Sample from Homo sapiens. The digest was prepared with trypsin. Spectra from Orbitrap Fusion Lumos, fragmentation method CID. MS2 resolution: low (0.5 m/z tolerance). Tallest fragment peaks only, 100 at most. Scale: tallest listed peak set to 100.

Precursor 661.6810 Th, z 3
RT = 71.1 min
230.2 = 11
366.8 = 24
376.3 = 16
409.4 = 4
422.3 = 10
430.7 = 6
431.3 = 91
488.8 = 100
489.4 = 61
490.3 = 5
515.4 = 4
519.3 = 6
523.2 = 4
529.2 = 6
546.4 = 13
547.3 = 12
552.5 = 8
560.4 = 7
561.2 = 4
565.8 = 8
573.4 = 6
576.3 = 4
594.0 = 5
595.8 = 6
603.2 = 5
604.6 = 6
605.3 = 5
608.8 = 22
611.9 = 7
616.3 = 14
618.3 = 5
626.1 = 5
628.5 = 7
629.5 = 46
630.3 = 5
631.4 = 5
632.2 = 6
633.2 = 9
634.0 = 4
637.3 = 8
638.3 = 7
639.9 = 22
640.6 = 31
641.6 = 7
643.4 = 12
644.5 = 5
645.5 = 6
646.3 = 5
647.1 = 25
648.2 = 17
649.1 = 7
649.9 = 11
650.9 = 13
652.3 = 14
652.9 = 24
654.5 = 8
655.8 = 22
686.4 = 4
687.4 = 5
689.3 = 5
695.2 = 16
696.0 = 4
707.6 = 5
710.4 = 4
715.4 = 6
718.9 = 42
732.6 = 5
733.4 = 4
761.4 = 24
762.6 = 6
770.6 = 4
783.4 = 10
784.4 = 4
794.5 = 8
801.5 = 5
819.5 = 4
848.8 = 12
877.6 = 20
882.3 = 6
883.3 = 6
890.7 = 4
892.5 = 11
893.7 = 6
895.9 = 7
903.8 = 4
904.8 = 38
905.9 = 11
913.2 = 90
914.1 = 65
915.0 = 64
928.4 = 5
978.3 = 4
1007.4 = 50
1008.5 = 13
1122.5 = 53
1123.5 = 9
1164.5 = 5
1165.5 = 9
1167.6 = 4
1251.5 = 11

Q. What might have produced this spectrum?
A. [TMT6plex]-GMETIMDDEVTK[TMT6plex]R (0.99)

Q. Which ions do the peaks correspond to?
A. 366.8 y4²⁺; 431.3 y5²⁺; 488.8 y6²⁺; 519.3 a3; 546.4 y7²⁺; 611.9 y8²⁺; 616.3 y3-NH3; 633.2 y3; 634.0 y3 M+1; 655.8 parent-H2O³⁺; 718.9 y10²⁺; 732.6 y4; 761.4 b5; 783.4 y11²⁺; 848.8 y12²⁺; 892.5 b6; 904.8 b12²⁺; 1007.4 b7; 1008.5 b7 M+1; 1122.5 b8; 1123.5 b8 M+1; 1251.5 b9

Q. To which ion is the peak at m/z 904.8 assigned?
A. Identity of m/z 904.8: b12²⁺ - the first 12 residues (GMETIMDDEVTK), charge 2+.

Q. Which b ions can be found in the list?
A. b5, b6, b7, b8, b9 and b12.

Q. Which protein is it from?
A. Glycerol-3-phosphate acyltransferase 4 (GPAT4, Q86UL3), residues 122 to 134.